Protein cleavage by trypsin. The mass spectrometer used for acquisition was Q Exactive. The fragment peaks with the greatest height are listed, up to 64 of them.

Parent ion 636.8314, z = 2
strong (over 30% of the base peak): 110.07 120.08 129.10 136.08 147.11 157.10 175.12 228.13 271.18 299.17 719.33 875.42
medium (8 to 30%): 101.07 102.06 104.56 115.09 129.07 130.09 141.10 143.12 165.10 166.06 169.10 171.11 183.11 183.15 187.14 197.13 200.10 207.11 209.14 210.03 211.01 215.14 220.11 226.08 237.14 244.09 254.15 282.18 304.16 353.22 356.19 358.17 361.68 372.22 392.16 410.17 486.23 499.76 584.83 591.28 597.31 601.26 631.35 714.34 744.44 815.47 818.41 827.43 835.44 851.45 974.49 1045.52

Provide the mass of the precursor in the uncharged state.
1271.648 Da, found by subtracting 1.00728 from the m/z and multiplying the difference by 2.

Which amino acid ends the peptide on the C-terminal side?
Arginine, written R.

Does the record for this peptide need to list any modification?
The answer is no.

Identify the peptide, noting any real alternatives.
VGAAVGVGAGTEER (0.99)

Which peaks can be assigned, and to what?
imm E 102.06
a2+ 129.10
b2+ 157.10
y1+ 175.12
GAA internal 200.10
b3+ 228.13
a4+ 271.18
b4+ 299.17
y2+ 304.16
y5+ 591.28
y7+ 719.33
y8+ 818.41
y9+ 875.42
y10+ 974.49
y11+ 1045.52

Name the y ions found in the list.
y1, y2, y5, y7, y8, y9, y10 and y11.